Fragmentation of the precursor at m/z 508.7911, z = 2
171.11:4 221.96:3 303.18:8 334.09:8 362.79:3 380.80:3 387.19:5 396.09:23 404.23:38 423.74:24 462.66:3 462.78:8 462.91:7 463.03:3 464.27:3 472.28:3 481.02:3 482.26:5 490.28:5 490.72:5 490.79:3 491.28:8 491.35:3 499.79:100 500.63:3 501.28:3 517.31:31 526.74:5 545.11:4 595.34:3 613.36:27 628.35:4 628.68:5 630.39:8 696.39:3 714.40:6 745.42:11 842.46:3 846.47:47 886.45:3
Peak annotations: 303.18 is y2 +QR, 404.23 is y3 +T, 517.31 is y4 +L, 630.39 is y5 +I, 745.42 is y6 +D, 846.47 is y7 +T, 423.74 is y7(2+), 171.11 is b2 +AV, 387.19 is b4 +TD, 613.36 is b6 +IL, 714.40 is b7 +T, 842.46 is b8 +Q, 464.27 is y8-18(2+), 482.26 is b5-18, 595.34 is b6-18, 696.39 is b7-18, 499.79 is precursor-18(2+)
Likeliest peptide: AVTDILTQR
Assignment confidence: confident
Not ruled out: none found
Mods: none
Elemental formula: C43H77N13O15
Theoretical neutral mass: 1015.5662 Da
From protein: Rhotekin (RTKN, Q9BST9)
Residues: 463-471
Precursor neutral mass: 1015.568 Da
Residues whose order the peaks leave open: A1-V2

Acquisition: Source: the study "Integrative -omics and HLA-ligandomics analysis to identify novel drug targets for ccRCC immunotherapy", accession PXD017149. The sample analysed here came from Homo sapiens. Peptides analyzed as is, no protease digest. Instrument = LTQ Orbitrap; fragmentation = CID.